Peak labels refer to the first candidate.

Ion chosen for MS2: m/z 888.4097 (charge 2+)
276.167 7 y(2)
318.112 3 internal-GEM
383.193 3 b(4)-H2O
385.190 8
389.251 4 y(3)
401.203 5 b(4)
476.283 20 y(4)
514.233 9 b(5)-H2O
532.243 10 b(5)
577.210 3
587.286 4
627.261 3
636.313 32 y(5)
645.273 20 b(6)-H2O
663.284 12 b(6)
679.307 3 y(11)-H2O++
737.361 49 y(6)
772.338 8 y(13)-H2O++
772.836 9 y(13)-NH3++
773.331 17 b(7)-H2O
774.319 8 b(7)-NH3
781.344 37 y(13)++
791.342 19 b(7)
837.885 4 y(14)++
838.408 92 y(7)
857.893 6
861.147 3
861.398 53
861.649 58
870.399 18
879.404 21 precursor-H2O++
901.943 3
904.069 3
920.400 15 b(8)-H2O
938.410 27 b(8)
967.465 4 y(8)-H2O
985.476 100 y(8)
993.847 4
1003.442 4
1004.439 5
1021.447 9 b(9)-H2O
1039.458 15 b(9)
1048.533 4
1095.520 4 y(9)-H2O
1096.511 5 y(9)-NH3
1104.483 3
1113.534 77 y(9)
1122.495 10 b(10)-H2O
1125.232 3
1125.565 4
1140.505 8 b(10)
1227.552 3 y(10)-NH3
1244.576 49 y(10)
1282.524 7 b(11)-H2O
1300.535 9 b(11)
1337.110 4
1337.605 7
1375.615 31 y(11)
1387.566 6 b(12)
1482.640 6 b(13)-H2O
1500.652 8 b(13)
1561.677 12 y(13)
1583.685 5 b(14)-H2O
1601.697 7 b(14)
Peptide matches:
1. TLGEMMQFTTC(cam)SITR, near certain, 99%
Precursor error: -0.2 ppm
Explained intensity: 80%
Bonds covered: 13 of 14
Order not shown by the fragments: G3-E4

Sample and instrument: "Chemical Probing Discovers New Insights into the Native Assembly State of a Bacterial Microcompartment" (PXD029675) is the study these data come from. The sample was obtained from Salmonella enterica subsp. enterica serovar Typhimurium str. LT2. The sample: strain: LT2; treatment: DSSO cross-linker. The sample was digested using trypsin. Acquisition details: instrument Orbitrap Fusion Lumos, fragmentation CID.